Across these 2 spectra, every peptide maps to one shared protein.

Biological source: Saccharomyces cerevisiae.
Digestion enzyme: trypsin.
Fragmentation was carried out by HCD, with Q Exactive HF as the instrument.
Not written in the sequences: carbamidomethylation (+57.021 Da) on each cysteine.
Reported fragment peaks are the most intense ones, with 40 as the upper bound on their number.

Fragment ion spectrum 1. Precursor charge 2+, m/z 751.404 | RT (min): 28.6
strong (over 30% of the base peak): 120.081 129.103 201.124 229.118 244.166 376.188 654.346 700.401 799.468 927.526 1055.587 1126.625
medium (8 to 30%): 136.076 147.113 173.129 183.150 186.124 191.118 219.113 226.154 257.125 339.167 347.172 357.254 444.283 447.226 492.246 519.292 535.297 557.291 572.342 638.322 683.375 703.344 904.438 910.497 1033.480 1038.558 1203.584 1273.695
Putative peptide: VEFAQQVQQSLPK, 99%
Interpreted peaks: 120.081: F immonium, 129.103: y1-H2O+, 147.113: y1+, 191.118: internal FA-CO, 201.124: a2+, 219.113: internal FA, 226.154: y2-H2O+, 229.118: b2+, 244.166: y2+, 257.125: internal QQ, 347.172: internal FAQ, 357.254: y3+, 376.188: b3+, 444.283: y4+, 447.226: b4+, 519.292: y9-H2O++, 572.342: y5+, 683.375: y6-NH3+, 700.401: y6+, 703.344: b6+, 799.468: y7+, 910.497: y8-NH3+, 927.526: y8+, 1038.558: y9-NH3+, 1055.587: y9+, 1126.625: y10+, 1273.695: y11+

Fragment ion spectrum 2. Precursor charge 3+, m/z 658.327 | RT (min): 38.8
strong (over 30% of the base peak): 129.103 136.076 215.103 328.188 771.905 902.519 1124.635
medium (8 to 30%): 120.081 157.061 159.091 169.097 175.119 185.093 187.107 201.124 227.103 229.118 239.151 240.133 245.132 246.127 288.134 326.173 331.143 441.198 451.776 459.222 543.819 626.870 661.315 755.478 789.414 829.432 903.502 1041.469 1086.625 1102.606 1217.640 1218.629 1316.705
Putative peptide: VDTDPEVDSIIKDEIER, 99%
Interpreted peaks: 175.119: y1+, 187.107: a2+, 215.103: b2+, 326.173: internal PEV, 441.198: internal DPEV, 661.315: y5+, 771.905: y13++, 789.414: y6+, 1102.606: y9+, 1217.640: y10+, 1316.705: y11+

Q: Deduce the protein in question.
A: Serine hydroxymethyltransferase, cytosolic (SHM2, P37291).

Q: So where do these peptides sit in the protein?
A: VDTDPEVDSIIKDEIER (18-34), VEFAQQVQQSLPK (420-432).

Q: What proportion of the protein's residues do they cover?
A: Together they cover 30 out of 469 residues (6%).